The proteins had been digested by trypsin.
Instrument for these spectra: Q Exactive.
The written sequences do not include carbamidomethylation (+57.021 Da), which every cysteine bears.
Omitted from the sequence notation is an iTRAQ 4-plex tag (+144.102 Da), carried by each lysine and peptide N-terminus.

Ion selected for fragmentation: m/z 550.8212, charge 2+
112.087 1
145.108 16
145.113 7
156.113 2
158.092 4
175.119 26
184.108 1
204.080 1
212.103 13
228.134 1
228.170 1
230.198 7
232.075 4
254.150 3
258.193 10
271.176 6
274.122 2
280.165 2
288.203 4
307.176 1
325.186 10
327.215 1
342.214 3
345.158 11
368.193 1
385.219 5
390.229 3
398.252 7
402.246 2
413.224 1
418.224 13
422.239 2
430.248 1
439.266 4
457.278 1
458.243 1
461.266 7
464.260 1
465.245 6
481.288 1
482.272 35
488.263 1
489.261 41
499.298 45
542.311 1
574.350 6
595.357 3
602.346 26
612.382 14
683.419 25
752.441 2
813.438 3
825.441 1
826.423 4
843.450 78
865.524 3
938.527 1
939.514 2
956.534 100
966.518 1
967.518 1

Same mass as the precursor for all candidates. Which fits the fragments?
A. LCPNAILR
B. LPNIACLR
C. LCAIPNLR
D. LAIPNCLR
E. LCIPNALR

C - LCAIPNLR.

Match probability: 99%
Peak labels: 112.087 [imm R-NH3], 145.108 [whole tag], 158.092 [y_1-NH3+], 175.119 [y_1+], 184.108 [internal PN-CO], 204.080 [internal CA-CO], 212.103 [internal PN], 228.134 [internal NL], 230.198 [a_1+], 232.075 [internal CA], 258.193 [b_1+], 271.176 [y_2-NH3+], 288.203 [y_2+], 325.186 [internal IPN], 342.214 [y_6++], 345.158 [internal CAI], 385.219 [y_3-NH3+], 390.229 [a_2+], 402.246 [y_3+], 418.224 [b_2+], 461.266 [a_3+], 481.288 [y_4-H2O+], 482.272 [y_4-NH3+], 489.261 [b_3+], 499.298 [y_4+], 542.311 [prec-NH3++], 574.350 [a_4+], 595.357 [y_5-NH3+], 602.346 [b_4+], 612.382 [y_5+], 683.419 [y_6+], 813.438 [b_6+], 826.423 [y_7-NH3+], 843.450 [y_7+]